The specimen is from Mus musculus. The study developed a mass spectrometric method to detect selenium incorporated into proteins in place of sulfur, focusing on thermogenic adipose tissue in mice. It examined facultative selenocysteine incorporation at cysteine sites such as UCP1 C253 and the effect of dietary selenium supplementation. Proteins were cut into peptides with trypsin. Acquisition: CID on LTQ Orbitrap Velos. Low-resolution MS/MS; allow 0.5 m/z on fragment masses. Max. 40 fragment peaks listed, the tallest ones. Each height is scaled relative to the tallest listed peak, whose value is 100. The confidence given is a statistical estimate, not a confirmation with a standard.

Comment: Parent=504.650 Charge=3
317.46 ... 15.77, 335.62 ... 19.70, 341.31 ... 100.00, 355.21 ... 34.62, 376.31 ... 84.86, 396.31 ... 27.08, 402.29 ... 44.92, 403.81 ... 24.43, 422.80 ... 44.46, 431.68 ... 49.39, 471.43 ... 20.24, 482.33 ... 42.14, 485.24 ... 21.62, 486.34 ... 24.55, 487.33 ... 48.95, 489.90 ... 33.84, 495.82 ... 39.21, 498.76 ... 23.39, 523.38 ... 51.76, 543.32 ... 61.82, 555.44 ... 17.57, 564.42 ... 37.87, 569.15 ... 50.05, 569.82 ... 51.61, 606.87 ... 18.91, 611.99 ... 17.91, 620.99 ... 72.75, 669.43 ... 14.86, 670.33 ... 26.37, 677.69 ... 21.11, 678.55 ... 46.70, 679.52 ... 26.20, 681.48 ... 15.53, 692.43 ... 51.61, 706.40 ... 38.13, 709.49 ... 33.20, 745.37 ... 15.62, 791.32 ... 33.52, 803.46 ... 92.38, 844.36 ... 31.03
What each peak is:
355.21,b(4)++
402.29,y(7)++
403.81,b(5)++
471.43,a(2)
485.24,b(6)++
486.34,y(4)
543.32,y(5)
611.99,b(9)-H2O++
620.99,b(9)++
669.43,b(10)++
681.48,a(4)
706.40,y(6)
709.49,b(4)
803.46,y(7)
Peptide: [+229.1629]-RLPIPYGTLPR
Probability: 0.99
Lower-ranked matches: nothing close
Mods: a TMT 6/10/11-plex tag on the N-terminus | Formula: C68[13C]4H119N18[15N]O16 | Theoretical neutral mass: 1510.9187 Da | Intensity explained: 34% | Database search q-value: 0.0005 | Residues the ladder does not order: R1-I4, T8-L9